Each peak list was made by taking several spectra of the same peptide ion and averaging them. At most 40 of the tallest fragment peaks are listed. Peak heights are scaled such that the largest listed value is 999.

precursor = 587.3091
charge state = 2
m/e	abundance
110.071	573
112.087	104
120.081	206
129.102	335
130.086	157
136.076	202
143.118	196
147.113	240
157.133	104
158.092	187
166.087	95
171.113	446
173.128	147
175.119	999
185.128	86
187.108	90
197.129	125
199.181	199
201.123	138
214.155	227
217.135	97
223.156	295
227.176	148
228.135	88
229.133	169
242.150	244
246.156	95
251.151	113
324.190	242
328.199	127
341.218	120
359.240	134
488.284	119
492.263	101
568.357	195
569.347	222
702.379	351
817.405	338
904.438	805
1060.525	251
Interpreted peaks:
175.119  y1
246.156  y2
359.240  y3
488.284  y4
702.379  y6
817.405  y7
904.438  y8
1060.525  y10
171.113  b2
158.092  y1-NH3
569.347  y5-H2O
143.118  a2
157.133  int(LA-CO)
185.128  int(LA)
187.108  int(VS)
112.087  imm R-NH3
Proposed peptide: LGVSN[Deamidated]DVELAR (prob. 99%)
Mods: deamidation on N5
Monoisotopic mass: 1172.6037 Da
Source protein: Transcriptional regulatory protein UhpA (uhpA, P0AGA6)
Protein's organism: Escherichia coli

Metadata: The sample was prepared from Escherichia coli. Fragmented by HCD.